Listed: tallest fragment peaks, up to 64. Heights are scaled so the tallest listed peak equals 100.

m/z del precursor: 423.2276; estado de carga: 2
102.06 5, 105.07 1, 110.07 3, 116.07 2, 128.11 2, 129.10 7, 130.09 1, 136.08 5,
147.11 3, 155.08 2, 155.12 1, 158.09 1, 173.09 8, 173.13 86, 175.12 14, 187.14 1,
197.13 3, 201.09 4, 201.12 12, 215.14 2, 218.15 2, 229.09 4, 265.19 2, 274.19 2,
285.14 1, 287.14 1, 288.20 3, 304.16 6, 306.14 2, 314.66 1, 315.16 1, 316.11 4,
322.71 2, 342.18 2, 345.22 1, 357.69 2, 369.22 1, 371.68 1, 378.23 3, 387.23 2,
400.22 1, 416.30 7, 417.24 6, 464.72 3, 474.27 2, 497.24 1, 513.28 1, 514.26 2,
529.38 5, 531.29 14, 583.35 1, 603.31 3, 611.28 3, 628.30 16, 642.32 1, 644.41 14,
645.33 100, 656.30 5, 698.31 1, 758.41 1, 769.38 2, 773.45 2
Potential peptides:
#1 SINNLER	very high
Molecular formula: C34H60N12O13
Theoretical neutral mass: 844.4403 Da
Intensity explained: 69%
Bonds covered: 6 of 6
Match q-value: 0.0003
Protein: Polyphosphate kinase-2-related domain-containing protein (Amuc_0478, B2UNU6)
Location: 175-181
Precursor neutral mass: 844.441 Da
Assigned peaks:
102.06 5 [imm. E], 105.07 1 [?], 110.07 3 [?], 116.07 2 [?], 128.11 2 [?], 129.10 7 [?], 130.09 1 [?], 136.08 5 [?],
147.11 3 [?], 155.08 2 [?], 155.12 1 [?], 158.09 1 [y1-NH3], 173.09 8 [?], 173.13 86 [a2], 175.12 14 [y1], 187.14 1 [?],
197.13 3 [?], 201.09 4 [?], 201.12 12 [b2], 215.14 2 [?], 218.15 2 [?], 229.09 4 [internal NN], 265.19 2 [?], 274.19 2 [?],
285.14 1 [?], 287.14 1 [y2-NH3], 288.20 3 [?], 304.16 6 [y2], 306.14 2 [?], 314.66 1 [y5-NH3^2], 315.16 1 [b3], 316.11 4 [?],
322.71 2 [?], 342.18 2 [internal INN], 345.22 1 [?], 357.69 2 [?], 369.22 1 [?], 371.68 1 [?], 378.23 3 [?], 387.23 2 [?],
400.22 1 [y3-NH3], 416.30 7 [?], 417.24 6 [y3], 464.72 3 [?], 474.27 2 [?], 497.24 1 [?], 513.28 1 [y4-H2O], 514.26 2 [y4-NH3],
529.38 5 [?], 531.29 14 [y4], 583.35 1 [?], 603.31 3 [?], 611.28 3 [?], 628.30 16 [y5-NH3], 642.32 1 [?], 644.41 14 [?],
645.33 100 [y5], 656.30 5 [?], 698.31 1 [?], 758.41 1 [y6], 769.38 2 [?], 773.45 2 [?]

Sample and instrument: The sample derives from Akkermansia muciniphila ATCC BAA-835. The sample: strain: MucT (ATCC BAA-835); material: cells; medium: basal medium; treatment: vehicle control; time: 12 h. Cleavage enzyme: trypsin. MS instrument: Orbitrap Exploris 480 | fragmentation: HCD.